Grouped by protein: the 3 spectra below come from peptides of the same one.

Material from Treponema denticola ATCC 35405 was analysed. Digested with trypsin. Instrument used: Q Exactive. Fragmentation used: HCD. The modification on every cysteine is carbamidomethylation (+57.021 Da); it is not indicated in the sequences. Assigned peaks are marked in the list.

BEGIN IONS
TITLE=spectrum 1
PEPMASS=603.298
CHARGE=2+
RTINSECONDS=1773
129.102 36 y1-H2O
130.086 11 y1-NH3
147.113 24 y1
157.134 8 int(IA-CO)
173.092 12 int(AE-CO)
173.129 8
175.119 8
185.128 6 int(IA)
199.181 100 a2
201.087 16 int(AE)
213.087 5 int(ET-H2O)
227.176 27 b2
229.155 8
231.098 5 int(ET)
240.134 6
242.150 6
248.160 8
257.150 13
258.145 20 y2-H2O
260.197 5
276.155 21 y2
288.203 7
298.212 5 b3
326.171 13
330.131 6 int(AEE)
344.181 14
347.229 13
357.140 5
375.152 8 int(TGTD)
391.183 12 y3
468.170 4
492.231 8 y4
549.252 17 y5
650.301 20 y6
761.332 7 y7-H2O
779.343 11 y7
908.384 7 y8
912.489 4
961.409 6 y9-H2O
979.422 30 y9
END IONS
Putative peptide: LIAEETGTDEK
Certainty: 0.99
Competing matches: nothing close

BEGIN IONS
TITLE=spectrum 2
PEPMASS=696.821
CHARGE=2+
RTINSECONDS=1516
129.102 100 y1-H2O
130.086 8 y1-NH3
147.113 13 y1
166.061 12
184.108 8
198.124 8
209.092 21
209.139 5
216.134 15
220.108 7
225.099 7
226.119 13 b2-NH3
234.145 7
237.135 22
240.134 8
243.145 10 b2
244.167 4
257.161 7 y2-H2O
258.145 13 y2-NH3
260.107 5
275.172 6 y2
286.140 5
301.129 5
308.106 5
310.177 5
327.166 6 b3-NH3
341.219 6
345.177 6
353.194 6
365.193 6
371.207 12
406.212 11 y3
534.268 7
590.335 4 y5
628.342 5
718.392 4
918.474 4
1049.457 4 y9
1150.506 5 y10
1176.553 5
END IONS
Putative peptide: NKTNDDDALMQK
Certainty: 0.90
Competing matches: nothing close

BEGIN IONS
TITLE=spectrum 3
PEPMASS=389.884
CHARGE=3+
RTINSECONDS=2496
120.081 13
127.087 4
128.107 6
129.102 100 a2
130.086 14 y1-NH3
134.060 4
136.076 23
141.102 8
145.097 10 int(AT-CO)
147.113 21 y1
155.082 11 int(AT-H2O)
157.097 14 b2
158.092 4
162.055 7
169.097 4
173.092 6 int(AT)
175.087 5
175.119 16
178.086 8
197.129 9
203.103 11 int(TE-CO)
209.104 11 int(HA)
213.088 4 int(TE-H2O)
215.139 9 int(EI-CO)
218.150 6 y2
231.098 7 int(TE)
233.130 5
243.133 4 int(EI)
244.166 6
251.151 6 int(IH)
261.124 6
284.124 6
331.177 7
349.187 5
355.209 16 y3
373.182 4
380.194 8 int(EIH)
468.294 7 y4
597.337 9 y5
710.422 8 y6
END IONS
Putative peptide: GVATEIEIHAK
Certainty: 0.99
Competing matches: nothing close

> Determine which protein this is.
ATP-dependent Clp protease proteolytic subunit 2 (clpP2, Q73JM9).

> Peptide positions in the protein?
NKTNDDDALMQK (13-24), GVATEIEIHAK (132-142), LIAEETGTDEK (154-164).

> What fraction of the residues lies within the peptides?
They cover 17% of the protein, 34 of its 200 residues.